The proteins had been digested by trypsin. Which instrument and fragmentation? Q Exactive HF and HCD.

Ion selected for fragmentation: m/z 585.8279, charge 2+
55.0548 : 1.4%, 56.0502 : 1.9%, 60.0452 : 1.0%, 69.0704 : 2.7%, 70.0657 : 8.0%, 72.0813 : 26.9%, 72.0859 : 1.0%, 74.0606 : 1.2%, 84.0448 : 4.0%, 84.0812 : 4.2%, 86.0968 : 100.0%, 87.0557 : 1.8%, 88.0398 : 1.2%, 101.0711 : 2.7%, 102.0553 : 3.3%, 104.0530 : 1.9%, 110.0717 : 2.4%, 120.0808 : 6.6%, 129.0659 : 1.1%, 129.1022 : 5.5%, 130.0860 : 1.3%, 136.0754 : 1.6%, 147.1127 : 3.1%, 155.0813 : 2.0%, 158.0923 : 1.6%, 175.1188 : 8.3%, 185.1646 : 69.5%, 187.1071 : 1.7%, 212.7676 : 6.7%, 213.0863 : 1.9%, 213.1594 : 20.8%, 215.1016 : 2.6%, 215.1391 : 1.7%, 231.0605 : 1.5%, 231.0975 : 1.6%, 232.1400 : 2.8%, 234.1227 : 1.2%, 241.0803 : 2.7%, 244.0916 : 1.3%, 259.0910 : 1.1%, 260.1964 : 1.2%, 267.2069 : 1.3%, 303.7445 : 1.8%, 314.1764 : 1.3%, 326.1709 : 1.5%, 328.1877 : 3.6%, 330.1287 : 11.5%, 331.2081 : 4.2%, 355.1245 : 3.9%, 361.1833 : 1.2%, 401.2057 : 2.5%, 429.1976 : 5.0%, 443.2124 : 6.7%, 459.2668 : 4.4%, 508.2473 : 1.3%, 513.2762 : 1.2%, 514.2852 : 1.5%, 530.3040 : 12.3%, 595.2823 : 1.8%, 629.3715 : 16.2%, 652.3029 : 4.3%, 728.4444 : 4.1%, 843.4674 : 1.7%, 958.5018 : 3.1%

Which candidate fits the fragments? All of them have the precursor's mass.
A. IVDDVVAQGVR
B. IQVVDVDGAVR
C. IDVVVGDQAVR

Candidate A. b and y ions matched: 11 for A, 1 for B and 3 for C.

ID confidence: high
Ion assignments:
ion	m/z
V immonium	72.08
Q-NH3 immonium	84.04
L/I immonium	86.10
D immonium	88.04
Q immonium	101.07
y1-NH3	158.09
y1	175.12
a2	185.16
internal VD-CO	187.11
b2	213.16
internal VD	215.10
internal DD	231.06
b3	328.19
internal VDD	330.13
y3	331.21
internal VDDV	429.20
b4	443.21
y4	459.27
y5-NH3	513.28
y5	530.30
y6	629.37
y7	728.44
y8	843.47
y9	958.50
Likely interfering peptide: EENFGSFEGR/2 at m/z 586.25, with y2 232.14, b2 259.09, y3 361.18, y4 508.25, y5 595.28, y6 652.30